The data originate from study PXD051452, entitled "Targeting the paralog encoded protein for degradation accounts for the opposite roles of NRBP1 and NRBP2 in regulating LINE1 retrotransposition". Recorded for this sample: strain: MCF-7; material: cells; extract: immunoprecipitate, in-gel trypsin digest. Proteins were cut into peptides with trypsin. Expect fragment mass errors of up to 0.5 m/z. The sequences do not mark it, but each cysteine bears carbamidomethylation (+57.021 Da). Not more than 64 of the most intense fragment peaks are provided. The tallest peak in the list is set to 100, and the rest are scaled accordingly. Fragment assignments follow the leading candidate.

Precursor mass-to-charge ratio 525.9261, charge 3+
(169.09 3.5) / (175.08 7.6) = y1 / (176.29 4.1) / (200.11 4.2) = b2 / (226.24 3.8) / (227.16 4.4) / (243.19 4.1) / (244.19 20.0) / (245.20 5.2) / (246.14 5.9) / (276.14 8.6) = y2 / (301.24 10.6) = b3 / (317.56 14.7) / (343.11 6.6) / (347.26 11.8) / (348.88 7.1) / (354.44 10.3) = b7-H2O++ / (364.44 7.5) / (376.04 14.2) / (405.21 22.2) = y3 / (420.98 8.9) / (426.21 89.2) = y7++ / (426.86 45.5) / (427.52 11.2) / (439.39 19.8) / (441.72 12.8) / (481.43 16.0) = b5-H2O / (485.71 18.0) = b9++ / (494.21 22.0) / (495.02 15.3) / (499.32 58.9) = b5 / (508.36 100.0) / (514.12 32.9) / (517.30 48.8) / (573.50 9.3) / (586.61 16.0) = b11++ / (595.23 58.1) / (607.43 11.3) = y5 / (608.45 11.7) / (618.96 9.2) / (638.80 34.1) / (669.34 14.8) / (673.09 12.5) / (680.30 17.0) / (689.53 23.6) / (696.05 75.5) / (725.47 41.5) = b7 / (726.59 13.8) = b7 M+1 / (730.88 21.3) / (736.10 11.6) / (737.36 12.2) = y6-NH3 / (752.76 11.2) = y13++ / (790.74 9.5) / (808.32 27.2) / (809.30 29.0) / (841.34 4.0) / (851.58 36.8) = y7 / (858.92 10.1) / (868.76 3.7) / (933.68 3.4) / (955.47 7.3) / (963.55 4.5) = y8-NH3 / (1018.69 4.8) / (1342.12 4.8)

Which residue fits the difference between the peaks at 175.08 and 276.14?
gap=101.06; residue=threonine (T); residue mass=101.05

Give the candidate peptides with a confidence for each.
AKTPTPEPFDSETR (confidence 99%)

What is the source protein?
Nuclear receptor-binding protein 2 (NRBP2, Q9NSY0), residues 407 to 420.

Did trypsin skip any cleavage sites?
Missed cleavages: 1; C-terminal to K2.

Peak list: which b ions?
b2, b3, b5, b7, b9 and b11.

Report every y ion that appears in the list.
y1, y2, y3, y5, y7 and y13.